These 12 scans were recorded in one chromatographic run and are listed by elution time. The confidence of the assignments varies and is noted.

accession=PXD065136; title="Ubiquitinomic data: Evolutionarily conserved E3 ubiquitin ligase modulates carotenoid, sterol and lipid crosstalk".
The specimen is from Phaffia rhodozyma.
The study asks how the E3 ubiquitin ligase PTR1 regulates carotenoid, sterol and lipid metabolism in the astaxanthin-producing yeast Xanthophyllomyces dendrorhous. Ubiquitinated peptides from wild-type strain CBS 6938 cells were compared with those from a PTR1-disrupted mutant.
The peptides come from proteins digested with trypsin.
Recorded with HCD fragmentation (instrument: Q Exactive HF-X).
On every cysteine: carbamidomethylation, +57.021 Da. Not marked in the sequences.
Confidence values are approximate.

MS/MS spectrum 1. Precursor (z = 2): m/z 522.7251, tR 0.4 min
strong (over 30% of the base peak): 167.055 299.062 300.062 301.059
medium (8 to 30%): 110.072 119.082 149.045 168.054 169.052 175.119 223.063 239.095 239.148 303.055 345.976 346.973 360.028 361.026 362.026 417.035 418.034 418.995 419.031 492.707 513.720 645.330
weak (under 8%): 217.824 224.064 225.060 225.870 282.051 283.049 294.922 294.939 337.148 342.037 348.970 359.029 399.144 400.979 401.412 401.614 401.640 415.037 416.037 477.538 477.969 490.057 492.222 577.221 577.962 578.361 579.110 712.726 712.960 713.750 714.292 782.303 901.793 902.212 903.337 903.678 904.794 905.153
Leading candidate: none found

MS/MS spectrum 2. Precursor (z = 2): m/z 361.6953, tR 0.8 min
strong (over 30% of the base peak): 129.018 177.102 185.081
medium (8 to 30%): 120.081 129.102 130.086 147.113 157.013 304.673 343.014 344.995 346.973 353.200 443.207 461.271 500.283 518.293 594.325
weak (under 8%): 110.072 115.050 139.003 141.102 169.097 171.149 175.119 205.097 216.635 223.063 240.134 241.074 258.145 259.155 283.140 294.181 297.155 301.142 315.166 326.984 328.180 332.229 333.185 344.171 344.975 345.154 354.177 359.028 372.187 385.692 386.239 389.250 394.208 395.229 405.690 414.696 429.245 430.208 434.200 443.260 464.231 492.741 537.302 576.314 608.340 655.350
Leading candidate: GGFEGKK 0.80 / another sequence or form 0.20
Marked peaks: 120.081 imm. F; 129.102 y(1)-H2O; 147.113 y(1); 304.673 y(5)++; 461.271 y(4); 130.086 y(1)-NH3; 333.185 y(6)++; 443.260 y(4)-H2O; 608.340 y(5); 332.229 y(3); 115.050 b(2)
Probable co-eluting peptide: KGAATFK/2 at m/z 361.71, with 294.181 y(2); 395.229 y(3); 429.245 b(5); 537.302 y(5); 576.314 b(6); 594.325 y(6)

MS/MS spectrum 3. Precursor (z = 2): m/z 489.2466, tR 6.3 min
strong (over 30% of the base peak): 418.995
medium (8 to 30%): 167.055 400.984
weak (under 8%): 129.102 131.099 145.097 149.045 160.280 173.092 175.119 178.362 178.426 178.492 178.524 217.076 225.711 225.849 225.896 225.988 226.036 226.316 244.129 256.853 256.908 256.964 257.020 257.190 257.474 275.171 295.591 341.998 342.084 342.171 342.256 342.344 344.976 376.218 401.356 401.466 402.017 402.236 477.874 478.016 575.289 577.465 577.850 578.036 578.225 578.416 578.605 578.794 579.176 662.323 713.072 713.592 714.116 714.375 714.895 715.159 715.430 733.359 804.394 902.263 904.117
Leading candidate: none found

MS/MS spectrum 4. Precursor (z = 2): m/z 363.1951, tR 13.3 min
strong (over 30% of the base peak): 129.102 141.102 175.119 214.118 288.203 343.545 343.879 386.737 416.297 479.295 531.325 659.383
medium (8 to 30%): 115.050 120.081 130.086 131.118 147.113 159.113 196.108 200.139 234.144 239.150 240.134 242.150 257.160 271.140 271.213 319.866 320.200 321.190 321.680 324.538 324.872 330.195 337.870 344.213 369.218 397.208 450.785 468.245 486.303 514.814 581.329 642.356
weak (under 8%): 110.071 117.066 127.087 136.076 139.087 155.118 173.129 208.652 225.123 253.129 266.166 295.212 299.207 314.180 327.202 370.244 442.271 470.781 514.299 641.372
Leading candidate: GSIAYSK 0.85 / another sequence or form 0.15
Modified residues: none
Formula: C32H52N8O11
Bond coverage: 5 of 6
Protein match: Argininosuccinate lyase (A0A0F7SMB7)
Marked peaks: 129.102 y(1)-H2O; 468.245 y(4); 240.134 b(3)-H2O; 234.144 y(2); 397.208 y(3); 581.329 y(5); 130.086 y(1)-NH3; 147.113 y(1); 136.076 imm. Y; 117.066 a(2)

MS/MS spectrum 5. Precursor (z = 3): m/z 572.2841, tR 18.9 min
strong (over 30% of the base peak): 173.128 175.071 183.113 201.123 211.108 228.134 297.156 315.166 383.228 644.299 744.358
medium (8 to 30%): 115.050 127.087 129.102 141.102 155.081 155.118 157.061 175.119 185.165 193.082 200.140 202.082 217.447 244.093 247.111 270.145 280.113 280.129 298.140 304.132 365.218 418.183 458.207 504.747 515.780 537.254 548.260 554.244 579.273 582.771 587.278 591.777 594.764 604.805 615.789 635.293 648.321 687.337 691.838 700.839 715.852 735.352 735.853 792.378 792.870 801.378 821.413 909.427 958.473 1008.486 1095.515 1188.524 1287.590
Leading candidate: unidentified

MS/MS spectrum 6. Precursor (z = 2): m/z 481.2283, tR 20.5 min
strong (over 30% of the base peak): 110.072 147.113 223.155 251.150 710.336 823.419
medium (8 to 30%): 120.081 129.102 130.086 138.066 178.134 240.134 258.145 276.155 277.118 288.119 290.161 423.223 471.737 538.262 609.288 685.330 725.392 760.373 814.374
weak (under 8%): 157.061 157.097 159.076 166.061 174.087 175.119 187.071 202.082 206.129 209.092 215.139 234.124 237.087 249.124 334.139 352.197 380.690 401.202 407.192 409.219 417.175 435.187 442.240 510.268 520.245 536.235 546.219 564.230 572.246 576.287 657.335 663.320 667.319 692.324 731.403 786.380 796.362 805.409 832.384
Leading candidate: NSPSSQWR 0.50 / another sequence or form 0.50
Marked peaks: 760.373 y(6); 380.690 y(6)++; 663.320 y(5); 174.087 a(2); 175.119 y(1); 202.082 b(2); 576.287 y(4)
Probable co-eluting peptide: HLTGEFEK/2 at m/z 480.74, with 147.113 y(1); 251.150 b(2); 276.155 y(2); 352.197 b(3); 409.219 b(4); 423.223 y(3); 538.262 b(5); 609.288 y(5); 685.330 b(6); 710.336 y(6); 814.374 b(7); 823.419 y(7)

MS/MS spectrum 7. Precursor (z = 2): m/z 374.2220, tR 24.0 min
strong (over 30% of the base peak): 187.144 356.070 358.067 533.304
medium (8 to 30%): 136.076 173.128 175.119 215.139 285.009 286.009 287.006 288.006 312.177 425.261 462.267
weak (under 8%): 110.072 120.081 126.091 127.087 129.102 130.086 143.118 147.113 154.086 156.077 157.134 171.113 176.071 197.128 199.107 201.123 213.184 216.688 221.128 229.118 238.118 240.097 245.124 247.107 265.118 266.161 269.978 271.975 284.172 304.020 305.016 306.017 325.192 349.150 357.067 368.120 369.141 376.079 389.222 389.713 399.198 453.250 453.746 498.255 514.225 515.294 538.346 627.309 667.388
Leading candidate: not identified

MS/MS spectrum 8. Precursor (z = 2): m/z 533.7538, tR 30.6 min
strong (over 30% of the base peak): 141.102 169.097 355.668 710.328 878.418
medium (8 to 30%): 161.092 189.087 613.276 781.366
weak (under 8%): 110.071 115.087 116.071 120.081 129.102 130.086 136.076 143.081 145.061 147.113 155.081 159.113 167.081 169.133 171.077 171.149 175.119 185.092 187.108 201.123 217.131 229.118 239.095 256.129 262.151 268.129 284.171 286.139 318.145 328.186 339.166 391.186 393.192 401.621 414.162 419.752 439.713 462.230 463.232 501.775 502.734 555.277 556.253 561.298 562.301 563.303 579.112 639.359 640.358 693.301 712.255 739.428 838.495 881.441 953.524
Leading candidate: TSPAPGYSMR 0.98
Modified residues: none
Formula: C45H71N13O15S
Bond coverage: 7 of 9
Protein match: Non-classical export protein 1 (A0A0F7SNT9)
Marked peaks: 710.328 y(6); 355.668 y(6)++; 169.097 internal-PA; 878.418 y(8); 141.102 internal-PA-CO; 161.092 a(2); 613.276 y(5); 781.366 y(7); 189.087 b(2); 268.129 b(3)-H2O; 439.713 y(8)++; 175.119 y(1); 391.186 y(7)++; 155.081 internal-PG; 556.253 y(4); 286.139 b(3); 256.129 internal-SPA; 393.192 y(3); 693.301 y(6)-NH3; 185.092 internal-SP; 171.077 b(2)-H2O; 136.076 imm. Y; 167.081 internal-SP-H2O; 339.166 b(4)-H2O; 318.145 internal-PGY

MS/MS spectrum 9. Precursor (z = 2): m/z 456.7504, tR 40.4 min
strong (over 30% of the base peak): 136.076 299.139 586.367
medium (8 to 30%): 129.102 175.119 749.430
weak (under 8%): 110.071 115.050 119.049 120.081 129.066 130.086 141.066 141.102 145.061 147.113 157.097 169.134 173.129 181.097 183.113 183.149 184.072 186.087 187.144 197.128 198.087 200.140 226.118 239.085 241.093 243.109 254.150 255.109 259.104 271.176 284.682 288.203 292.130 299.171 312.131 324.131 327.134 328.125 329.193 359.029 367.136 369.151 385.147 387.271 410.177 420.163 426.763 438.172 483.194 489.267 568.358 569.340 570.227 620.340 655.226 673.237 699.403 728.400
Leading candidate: YYQAVLR 0.75 / another sequence or form 0.25
Marked peaks: 136.076 imm. Y; 586.367 y(5); 299.139 a(2); 749.430 y(6); 175.119 y(1); 569.340 y(5)-NH3; 387.271 y(3); 288.203 y(2); 327.134 b(2); 271.176 y(2)-NH3; 292.130 internal-YQ; 299.171 internal-QAV

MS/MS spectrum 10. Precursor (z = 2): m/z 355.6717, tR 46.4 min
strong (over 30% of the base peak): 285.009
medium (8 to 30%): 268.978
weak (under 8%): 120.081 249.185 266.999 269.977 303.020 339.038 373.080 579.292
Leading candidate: unknown

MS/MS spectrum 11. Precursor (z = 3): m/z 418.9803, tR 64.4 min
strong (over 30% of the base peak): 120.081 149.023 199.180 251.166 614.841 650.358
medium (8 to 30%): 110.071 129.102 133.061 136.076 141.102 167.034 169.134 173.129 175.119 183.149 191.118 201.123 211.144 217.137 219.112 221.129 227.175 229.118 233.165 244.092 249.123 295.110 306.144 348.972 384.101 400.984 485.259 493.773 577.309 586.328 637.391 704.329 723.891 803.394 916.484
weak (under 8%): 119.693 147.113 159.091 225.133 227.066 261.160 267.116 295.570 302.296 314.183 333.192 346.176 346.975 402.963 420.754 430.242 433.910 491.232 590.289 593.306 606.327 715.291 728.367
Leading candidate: unidentified

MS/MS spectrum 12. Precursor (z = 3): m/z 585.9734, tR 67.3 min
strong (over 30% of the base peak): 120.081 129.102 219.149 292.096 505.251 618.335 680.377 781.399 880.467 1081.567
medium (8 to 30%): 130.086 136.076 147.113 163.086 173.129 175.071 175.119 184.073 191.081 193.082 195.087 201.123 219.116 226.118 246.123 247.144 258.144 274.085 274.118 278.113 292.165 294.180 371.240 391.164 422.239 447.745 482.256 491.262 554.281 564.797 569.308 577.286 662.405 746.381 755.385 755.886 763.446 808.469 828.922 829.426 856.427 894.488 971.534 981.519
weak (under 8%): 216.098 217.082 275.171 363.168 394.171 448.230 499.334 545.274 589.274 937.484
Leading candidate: VFEGNKPTNSIFFQK 0.95
Modified residues: none
Formula: C82H122N20O23
Bond coverage: 7 of 14
Protein match: Glucose-6-phosphate isomerase (A0A0F7SSV6)
Marked peaks: 120.081 imm. F; 129.102 y(1)-H2O; 219.149 a(2); 1081.567 y(9); 147.113 y(1); 247.144 b(2); 258.144 y(2)-NH3; 829.426 y(14)++ iso1; 569.308 y(4); 828.922 y(14)++; 422.239 y(3); 746.381 y(13)-H2O++; 755.886 y(13)++ iso1; 755.385 y(13)++; 130.086 y(1)-NH3; 275.171 y(2)